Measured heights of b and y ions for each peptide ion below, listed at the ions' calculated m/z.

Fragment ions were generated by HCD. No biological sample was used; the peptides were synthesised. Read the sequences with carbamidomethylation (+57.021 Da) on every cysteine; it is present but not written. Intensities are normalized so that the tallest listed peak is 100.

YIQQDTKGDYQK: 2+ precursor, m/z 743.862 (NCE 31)
147.113 : 39 [y1]
275.171 : 16 [y2]
277.155 : 60 [b2]
405.213 : 45 [b3]
420.217 : 6 [y7^2]
438.235 : 52 [y3]
525.249 : 3 [b9^2]
541.759 : 8 [y9^2]
553.262 : 6 [y4]
605.789 : 100 [y10^2]
610.283 : 52 [y5]
648.299 : 15 [b5]
662.331 : 42 [y11^2]
670.810 : 3 [b11^2]
738.378 : 16 [y6]
749.346 : 5 [b6]
839.426 : 48 [y7]
877.441 : 3 [b7]
954.453 : 68 [y8]
1049.490 : 27 [b9]
1082.511 : 58 [y9]
1210.570 : 61 [y10]
1212.553 : 11 [b10]

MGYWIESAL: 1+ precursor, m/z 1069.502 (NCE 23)
290.171 : 3 [y3]
352.133 : 12 [b3]
419.214 : 5 [y4]
532.298 : 23 [y5]
538.212 : 49 [b4]
651.296 : 85 [b5]
718.377 : 16 [y6]
780.339 : 77 [b6]
867.371 : 42 [b7]
881.440 : 4 [y7]
938.408 : 100 [b8]

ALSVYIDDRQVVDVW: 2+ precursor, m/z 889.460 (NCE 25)
185.128 : 26 [b2]
205.097 : 100 [y1]
272.160 : 28 [b3]
304.166 : 43 [y2]
371.229 : 18 [b4]
419.193 : 8 [y3]
517.269 : 2 [b9^2]
518.261 : 12 [y4]
534.292 : 19 [b5]
581.299 : 31 [b10^2]
617.329 : 4 [y5]
630.833 : 43 [b11^2]
647.376 : 9 [b6]
680.367 : 21 [b12^2]
737.880 : 98 [b13^2]
762.403 : 4 [b7]
787.415 : 14 [b14^2]
901.489 : 4 [y7]
1016.516 : 9 [y8]
1033.531 : 10 [b9]
1131.543 : 32 [y9]
1161.590 : 21 [b10]
1244.627 : 30 [y10]
1260.658 : 51 [b11]
1359.727 : 60 [b12]
1407.690 : 40 [y11]
1474.754 : 49 [b13]
1506.759 : 4 [y12]
1573.822 : 18 [b14]
1593.791 : 5 [y13]

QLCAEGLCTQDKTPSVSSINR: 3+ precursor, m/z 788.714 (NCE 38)
175.119 : 17 [y1]
242.150 : 8 [b2]
289.162 : 6 [y2]
402.181 : 6 [b3]
402.246 : 4 [y3]
430.235 : 3 [y8^2]
489.278 : 6 [y4]
576.310 : 19 [y5]
675.378 : 9 [y6]
762.410 : 15 [y7]
772.366 : 2 [b7]
796.888 : 2 [y14^2]
853.431 : 1 [y15^2]
859.463 : 100 [y8]
881.941 : 3 [y16^2]
946.463 : 2 [y17^2]
960.511 : 25 [y9]
1088.606 : 21 [y10]
1203.633 : 17 [y11]
1432.739 : 6 [y13]
1592.770 : 4 [y14]

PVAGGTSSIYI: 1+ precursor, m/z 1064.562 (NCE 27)
268.166 : 26 [b3]
325.187 : 24 [b4]
483.256 : 64 [b6]
570.288 : 48 [b7]
657.320 : 74 [b8]
770.404 : 100 [b9]
933.468 : 94 [b10]

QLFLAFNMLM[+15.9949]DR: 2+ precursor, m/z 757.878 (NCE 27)
175.119 : 9 [y1]
242.150 : 52 [b2]
290.146 : 7 [y2]
389.218 : 55 [b3]
437.181 : 13 [y3]
471.712 : 2 [y7^2]
502.302 : 11 [b4]
507.231 : 3 [y8^2]
550.265 : 20 [y4]
563.773 : 4 [y9^2]
573.340 : 11 [b5]
637.307 : 7 [y10^2]
681.306 : 18 [y5]
720.408 : 3 [b6]
795.349 : 50 [y6]
942.417 : 97 [y7]
1013.454 : 100 [y8]
1126.538 : 48 [y9]
1273.607 : 58 [y10]
1386.691 : 2 [y11]

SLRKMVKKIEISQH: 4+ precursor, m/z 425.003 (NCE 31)
156.077 : 100 [y1]
201.123 : 15 [b2]
284.135 : 5 [y2]
308.684 : 15 [b5^2]
324.544 : 8 [b8^3]
357.224 : 8 [b3]
358.218 : 5 [b6^2]
362.239 : 12 [b9^3]
371.167 : 65 [y3]
404.897 : 8 [y10^3]
405.253 : 15 [b10^3]
422.265 : 12 [b7^2]
427.740 : 5 [y7^2]
442.948 : 8 [b11^3]
484.251 : 27 [y4]
485.319 : 25 [b4]
486.313 : 22 [b8^2]
491.788 : 18 [y8^2]
499.629 : 20 [y12^3]
514.645 : 8 [b13^3]
537.324 : 8 [y13^3]
541.322 : 18 [y9^2]
542.855 : 15 [b9^2]
606.842 : 8 [y10^2]
607.376 : 43 [b10^2]
613.294 : 18 [y5]
663.918 : 10 [b11^2]
707.434 : 15 [b12^2]
715.428 : 12 [b6]
726.378 : 8 [y6]

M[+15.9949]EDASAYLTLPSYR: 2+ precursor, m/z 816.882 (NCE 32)
175.119 : 20 [y1]
277.085 : 26 [b2]
338.182 : 6 [y2]
392.112 : 35 [b3]
425.214 : 4 [y3]
463.149 : 20 [b4]
522.267 : 100 [y4]
550.181 : 4 [b5]
621.218 : 6 [b6]
635.351 : 27 [y5]
736.399 : 59 [y6]
784.282 : 4 [b7]
849.483 : 53 [y7]
1012.546 : 63 [y8]
1083.583 : 40 [y9]
1170.615 : 56 [y10]
1241.652 : 24 [y11]
1356.679 : 26 [y12]
1485.722 : 3 [y13]

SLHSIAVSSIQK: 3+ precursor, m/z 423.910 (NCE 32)
147.113 : 20 [y1]
201.123 : 10 [b2]
275.171 : 32 [y2]
281.663 : 5 [y5^2]
338.182 : 29 [b3]
388.255 : 16 [y3]
425.214 : 34 [b4]
475.287 : 34 [y4]
538.298 : 16 [b5]
562.320 : 100 [y5]
609.336 : 63 [b6]
661.388 : 16 [y6]